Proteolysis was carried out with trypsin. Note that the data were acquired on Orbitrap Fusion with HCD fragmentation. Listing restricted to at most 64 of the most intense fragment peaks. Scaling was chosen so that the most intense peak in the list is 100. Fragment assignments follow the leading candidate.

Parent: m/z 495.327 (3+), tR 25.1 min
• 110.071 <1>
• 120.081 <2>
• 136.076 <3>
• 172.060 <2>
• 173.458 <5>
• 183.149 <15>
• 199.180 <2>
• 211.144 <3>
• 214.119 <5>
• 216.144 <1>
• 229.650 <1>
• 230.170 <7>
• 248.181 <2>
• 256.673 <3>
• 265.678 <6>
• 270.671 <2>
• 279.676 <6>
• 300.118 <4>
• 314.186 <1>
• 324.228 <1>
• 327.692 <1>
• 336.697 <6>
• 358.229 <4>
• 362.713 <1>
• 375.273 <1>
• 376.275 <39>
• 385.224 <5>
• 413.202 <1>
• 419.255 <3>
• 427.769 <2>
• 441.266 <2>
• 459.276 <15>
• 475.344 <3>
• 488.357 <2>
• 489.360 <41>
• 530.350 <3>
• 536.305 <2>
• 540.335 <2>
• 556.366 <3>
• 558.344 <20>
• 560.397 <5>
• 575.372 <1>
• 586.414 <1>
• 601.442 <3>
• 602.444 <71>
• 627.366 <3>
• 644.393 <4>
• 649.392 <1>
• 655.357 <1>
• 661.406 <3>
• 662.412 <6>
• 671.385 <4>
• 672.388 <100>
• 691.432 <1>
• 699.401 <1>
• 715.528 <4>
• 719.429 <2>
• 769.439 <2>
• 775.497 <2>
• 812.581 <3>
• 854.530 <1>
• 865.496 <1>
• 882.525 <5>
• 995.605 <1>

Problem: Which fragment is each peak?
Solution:
376.275 → y1
489.360 → y2
602.444 → y3
715.528 → y4
812.581 → y5
358.229 → b1
459.276 → b2
558.344 → b3
672.388 → b4
769.439 → b5
882.525 → b6
995.605 → b7
441.266 → b2-H2O
540.335 → b3-H2O
655.357 → b4-NH3
865.496 → b6-NH3
530.350 → a3
644.393 → a4
854.530 → a6
183.149 → int. PI-CO
211.144 → int. PI
214.119 → int. VN
324.228 → int. PIL
230.170 → whole tag

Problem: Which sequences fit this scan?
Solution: (+229.16)-QTVNPILIK(+229.16)
Chance of being right: 99%
Next best: none

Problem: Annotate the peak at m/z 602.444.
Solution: The annotation at m/z 602.444 is y3, which stands for the last 3 residues (LIK), charge 1+.

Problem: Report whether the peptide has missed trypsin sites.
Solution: Missed cleavages: none.